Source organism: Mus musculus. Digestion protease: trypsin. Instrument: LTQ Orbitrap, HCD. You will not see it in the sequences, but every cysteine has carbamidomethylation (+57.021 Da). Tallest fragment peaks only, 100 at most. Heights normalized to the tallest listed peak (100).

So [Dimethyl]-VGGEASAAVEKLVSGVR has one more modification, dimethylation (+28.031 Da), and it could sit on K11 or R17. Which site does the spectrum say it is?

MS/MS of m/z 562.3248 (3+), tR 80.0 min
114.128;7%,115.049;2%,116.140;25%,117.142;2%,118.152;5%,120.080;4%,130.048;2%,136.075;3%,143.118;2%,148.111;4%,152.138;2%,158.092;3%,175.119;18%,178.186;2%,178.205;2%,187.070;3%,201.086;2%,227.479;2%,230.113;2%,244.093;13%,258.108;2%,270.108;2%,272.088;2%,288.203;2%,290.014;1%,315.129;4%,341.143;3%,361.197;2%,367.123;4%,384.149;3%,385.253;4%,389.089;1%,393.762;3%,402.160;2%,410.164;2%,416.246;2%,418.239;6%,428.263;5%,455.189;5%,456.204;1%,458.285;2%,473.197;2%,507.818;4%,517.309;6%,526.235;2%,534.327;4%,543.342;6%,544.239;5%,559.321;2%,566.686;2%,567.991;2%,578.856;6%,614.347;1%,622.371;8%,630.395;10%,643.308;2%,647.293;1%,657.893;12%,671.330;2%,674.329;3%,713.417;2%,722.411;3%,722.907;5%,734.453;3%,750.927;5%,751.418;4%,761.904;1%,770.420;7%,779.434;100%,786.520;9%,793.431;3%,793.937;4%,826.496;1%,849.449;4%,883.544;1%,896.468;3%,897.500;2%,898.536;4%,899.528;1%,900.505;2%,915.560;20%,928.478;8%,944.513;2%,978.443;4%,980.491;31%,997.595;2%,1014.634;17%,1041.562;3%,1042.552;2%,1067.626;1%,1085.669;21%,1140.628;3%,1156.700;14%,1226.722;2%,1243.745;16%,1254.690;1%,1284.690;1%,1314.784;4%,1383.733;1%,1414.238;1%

Site assignment: K11 ([Dimethyl]-VGGEASAAVEK[Dimethyl]LVSGVR). y1 at 175.119, y4 at 418.239 and y6 at 630.395 can be explained by K11 but not by R17.

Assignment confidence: 90%
Peak labels: 175.119 is y1, 418.239 is y4, 517.309 is y5, 630.395 is y6, 786.520 is y7, 393.762 is y7 2+, 915.560 is y8, 458.285 is y8 2+, 1014.634 is y9, 507.818 is y9 2+, 1085.669 is y10, 543.342 is y10 2+, 1156.700 is y11, 578.856 is y11 2+, 1243.745 is y12, 622.371 is y12 2+, 1314.784 is y13, 657.893 is y13 2+, 722.411 is y14 2+, 750.927 is y15 2+, 779.434 is y16 2+, 671.330 is b8, 158.092 is y1-NH3, 385.253 is y7-NH3 2+, 898.536 is y8-NH3, 997.595 is y9-NH3, 534.327 is y10-H2O 2+, 1226.722 is y12-NH3, 713.417 is y14-H2O 2+, 770.420 is y16-H2O 2+, 115.049 is internal GG, 187.070 is internal GE, 201.086 is internal EA, 230.113 is internal ASA, 244.093 is internal GGE, 258.108 is internal GEA, 315.129 is internal GGEA, 722.907 is y14 2+ M+1